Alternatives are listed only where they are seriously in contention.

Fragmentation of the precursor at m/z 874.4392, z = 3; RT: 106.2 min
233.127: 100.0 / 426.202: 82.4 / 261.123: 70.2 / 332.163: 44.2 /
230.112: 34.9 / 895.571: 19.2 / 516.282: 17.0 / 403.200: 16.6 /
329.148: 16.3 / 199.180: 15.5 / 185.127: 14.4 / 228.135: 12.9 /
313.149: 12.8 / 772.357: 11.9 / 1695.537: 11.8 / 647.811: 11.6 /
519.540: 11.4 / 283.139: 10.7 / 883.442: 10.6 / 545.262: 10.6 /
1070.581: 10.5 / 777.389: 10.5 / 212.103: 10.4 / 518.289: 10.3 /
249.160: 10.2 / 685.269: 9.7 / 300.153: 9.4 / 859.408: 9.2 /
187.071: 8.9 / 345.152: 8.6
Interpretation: LAM(ox)LAFGGIATQTALGEATQSFPYF - 0.90
Formula: C121H181N27O36S | Error: +2.8 ppm | Protein match: Protein fucoxanthin chl a/c protein (Lhcr11, B7GAS4) | Protein's organism: Phaeodactylum tricornutum | Observed mass: 2620.296 Da | Order not shown by the fragments: L1-A2, L4-A5, F6-G8, I9-F22, Y24-F25
Explained peaks:
233.127: 100.0 (unknown) / 426.202: 82.4 (y3) / 261.123: 70.2 (unknown) / 332.163: 44.2 (b3) /
230.112: 34.9 (unknown) / 895.571: 19.2 (unknown) / 516.282: 17.0 (b5) / 403.200: 16.6 (internal-AM(ox)LA) /
329.148: 16.3 (y2) / 199.180: 15.5 (unknown) / 185.127: 14.4 (b2) / 228.135: 12.9 (internal-GGI) /
313.149: 12.8 (unknown) / 772.357: 11.9 (unknown) / 1695.537: 11.8 (unknown) / 647.811: 11.6 (unknown) /
519.540: 11.4 (unknown) / 283.139: 10.7 (unknown) / 883.442: 10.6 (unknown) / 545.262: 10.6 (unknown) /
1070.581: 10.5 (unknown) / 777.389: 10.5 (b8) / 212.103: 10.4 (unknown) / 518.289: 10.3 (unknown) /
249.160: 10.2 (unknown) / 685.269: 9.7 (unknown) / 300.153: 9.4 (internal-LGE) / 859.408: 9.2 (unknown) /
187.071: 8.9 (unknown) / 345.152: 8.6 (unknown)

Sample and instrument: The sample originates from Phaeodactylum tricornutum. Protein digestion was performed with trypsin. The spectra were recorded on Q Exactive Plus.